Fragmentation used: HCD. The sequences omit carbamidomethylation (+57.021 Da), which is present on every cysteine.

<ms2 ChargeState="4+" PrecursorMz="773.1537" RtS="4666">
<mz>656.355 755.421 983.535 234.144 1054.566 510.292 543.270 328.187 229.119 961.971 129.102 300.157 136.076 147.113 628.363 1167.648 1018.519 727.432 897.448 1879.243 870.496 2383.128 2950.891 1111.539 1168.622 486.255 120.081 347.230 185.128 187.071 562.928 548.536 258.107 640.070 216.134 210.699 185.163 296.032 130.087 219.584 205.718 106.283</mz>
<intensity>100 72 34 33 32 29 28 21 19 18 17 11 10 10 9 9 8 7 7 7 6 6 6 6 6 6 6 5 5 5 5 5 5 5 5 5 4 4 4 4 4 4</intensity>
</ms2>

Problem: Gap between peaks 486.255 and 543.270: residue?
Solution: The residue mass of glycine (G) is 57.021, which matches the gap of 57.015.

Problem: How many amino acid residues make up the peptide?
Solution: It contains 27 residues.

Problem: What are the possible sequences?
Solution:
- RTPMGIVLDALEQQEEGINRLTDYISK 99%

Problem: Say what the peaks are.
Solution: 656.355 -> b6, 755.421 -> b7, 983.535 -> b9, 234.144 -> y2, 1054.566 -> b10, 510.292 -> y4, 543.270 -> b5, 328.187 -> int. VLD, 229.119 -> int. LD, 961.971 -> y16(2+), 129.102 -> y1-H2O, 300.157 -> int. LDA, 136.076 -> immonium Y, 147.113 -> y1, 628.363 -> a6, 1167.648 -> b11, 1018.519 -> y17(2+), 727.432 -> a7, 897.448 -> y15(2+), 1111.539 -> y19(2+), 486.255 -> b4, 347.230 -> y3, 185.128 -> int. AL, 187.071 -> int. DA, 258.107 -> int. EQ, 216.134 -> y2-H2O, 130.087 -> y1-NH3